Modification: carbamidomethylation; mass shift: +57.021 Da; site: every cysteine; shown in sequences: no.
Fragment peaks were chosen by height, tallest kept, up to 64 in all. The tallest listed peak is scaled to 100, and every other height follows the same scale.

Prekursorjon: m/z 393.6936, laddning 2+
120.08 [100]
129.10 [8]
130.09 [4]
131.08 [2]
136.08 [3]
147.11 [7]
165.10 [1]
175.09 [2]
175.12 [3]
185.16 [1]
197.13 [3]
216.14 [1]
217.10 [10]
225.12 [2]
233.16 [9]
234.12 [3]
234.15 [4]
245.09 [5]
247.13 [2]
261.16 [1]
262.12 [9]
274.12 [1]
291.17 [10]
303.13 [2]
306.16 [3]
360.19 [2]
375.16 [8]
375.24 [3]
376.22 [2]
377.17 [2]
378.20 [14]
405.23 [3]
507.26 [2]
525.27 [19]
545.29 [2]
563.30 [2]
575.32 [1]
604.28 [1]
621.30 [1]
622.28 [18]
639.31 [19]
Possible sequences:
- FNFSGSK [firm]
Formula: C36H51N9O11
Mass error: +2.3 ppm
From protein: Neuroblast differentiation-associated protein AHNAK (AHNAK, Q09666)
Species: Homo sapiens
Observed mass: 785.373 Da
Order taken from the database: G5-S6
Fragment matches: [(147.11, "y1"), (291.17, "y3"), (378.20, "y4"), (525.27, "y5"), (639.31, "y6"), (262.12, "b2"), (129.10, "y1-H2O"), (130.09, "y1-NH3"), (216.14, "y2-H2O"), (360.19, "y4-H2O"), (621.30, "y6-H2O"), (622.28, "y6-NH3"), (245.09, "b2-NH3"), (120.08, "immonium F")]

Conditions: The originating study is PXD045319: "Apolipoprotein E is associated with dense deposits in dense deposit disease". This sample is of Homo sapiens origin. Recorded for this sample: material: laser-microdissected glomeruli (FFPE kidney biopsy). enzyme=trypsin.